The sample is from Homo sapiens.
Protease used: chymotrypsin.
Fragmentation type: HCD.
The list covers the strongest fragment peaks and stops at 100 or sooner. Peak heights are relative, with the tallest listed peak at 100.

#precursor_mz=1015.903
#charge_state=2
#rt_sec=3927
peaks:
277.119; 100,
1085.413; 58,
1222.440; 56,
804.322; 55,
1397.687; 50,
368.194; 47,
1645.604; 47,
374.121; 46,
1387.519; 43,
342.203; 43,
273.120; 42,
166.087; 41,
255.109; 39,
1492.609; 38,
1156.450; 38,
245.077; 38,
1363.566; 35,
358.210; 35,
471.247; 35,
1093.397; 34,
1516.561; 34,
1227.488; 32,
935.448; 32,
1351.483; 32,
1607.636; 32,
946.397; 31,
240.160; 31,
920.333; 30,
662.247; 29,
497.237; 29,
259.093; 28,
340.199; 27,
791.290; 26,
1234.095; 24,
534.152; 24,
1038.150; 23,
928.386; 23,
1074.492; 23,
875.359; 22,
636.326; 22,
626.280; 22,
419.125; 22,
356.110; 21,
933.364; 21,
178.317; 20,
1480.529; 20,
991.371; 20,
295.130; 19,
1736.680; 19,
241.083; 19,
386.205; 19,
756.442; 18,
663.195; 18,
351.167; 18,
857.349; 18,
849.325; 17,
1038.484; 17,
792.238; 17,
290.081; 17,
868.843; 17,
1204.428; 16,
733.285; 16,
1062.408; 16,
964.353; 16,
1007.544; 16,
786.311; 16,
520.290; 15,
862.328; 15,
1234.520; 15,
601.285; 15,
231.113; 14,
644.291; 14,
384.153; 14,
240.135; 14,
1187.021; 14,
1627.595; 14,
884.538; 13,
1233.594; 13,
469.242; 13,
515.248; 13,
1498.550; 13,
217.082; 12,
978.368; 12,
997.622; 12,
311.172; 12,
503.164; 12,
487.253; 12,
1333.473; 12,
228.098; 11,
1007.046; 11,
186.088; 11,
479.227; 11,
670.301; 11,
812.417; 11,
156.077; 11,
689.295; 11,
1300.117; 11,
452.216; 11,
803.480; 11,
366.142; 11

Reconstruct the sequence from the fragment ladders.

The precursor ion (m/z 1015.903, charge 2+) has a neutral mass of 2029.791 Da.

From the C-terminus, the y series, with water plus one proton (19.018) as its origin:
y1 166.087: +147.069 = F
y2 295.130: +129.043 = E
y ion 1085.413: +790.283 = residues left unassigned
y ion 1156.450: +71.037 = A
y ion 1227.488: +71.038 = A
y ion 1387.519: +160.031 = C(+57.02)
y ion 1516.561: +129.042 = E
y ion 1645.604: +129.043 = E
Remainder from the last y ion to MH+: 385.19 = residues left unassigned

b ladder as read from the N-terminus, with a proton (1.007) as the base:
b ion 186.088: +185.081 = perhaps A + N, or G + Q (order unknown)
b ion 273.120: +87.032 = S
b ion 386.205: +113.085 = L/I
b ion 515.248: +129.043 = E
b ion 644.291: +129.043 = E
b ion 804.322: +160.031 = C(+57.02)
b ion 875.359: +71.037 = A
b ion 946.397: +71.038 = A
b ion 1074.492: +128.095 = K
b ion 1234.520: +160.028 = C(+57.02)
b ion 1363.566: +129.046 = E
b ion 1492.609: +129.043 = E
b ion 1607.636: +115.027 = D
b ion 1736.680: +129.044 = E
Whole peptide (MH+, less water) minus the last b ion: 276.11 = perhaps E + F (order unknown)

What the steps support is [gap 185.081]SLEEC(cam)AAKC(cam)EEDEEF; they leave the rest open. Each L may be isoleucine.

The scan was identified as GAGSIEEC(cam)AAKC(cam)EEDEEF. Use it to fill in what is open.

185.081 Da is GAG, whose residues add up to 185.080.
Its calculated mass is 2029.788 Da, and the precursor gives 2029.791.

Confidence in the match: 0.99
What each peak is:
166.087 y1
295.130 y2
1085.413 y8
1156.450 y9
1227.488 y10
1387.519 y11
1516.561 y12
1645.604 y13
186.088 b3
273.120 b4
386.205 b5
515.248 b6
644.291 b7
804.322 b8
875.359 b9
946.397 b10
1074.492 b11
1234.520 b12
1363.566 b13
1492.609 b14
1607.636 b15
1736.680 b16
868.843 b16++
933.364 b17++
277.119 y2-H2O
1498.550 y12-H2O
1627.595 y13-H2O
255.109 b4-H2O
368.194 b5-H2O
497.237 b6-H2O
626.280 b7-H2O
786.311 b8-H2O
857.349 b9-H2O
928.386 b10-H2O
358.210 a5
487.253 a6
217.082 int ED-CO
241.083 int EE-H2O
245.077 int ED
259.093 int EE
290.081 int EC(cam)
356.110 int EED-H2O
374.121 int EED
419.125 int EEC(cam)
503.164 int EEDE
534.152 int C(cam)EED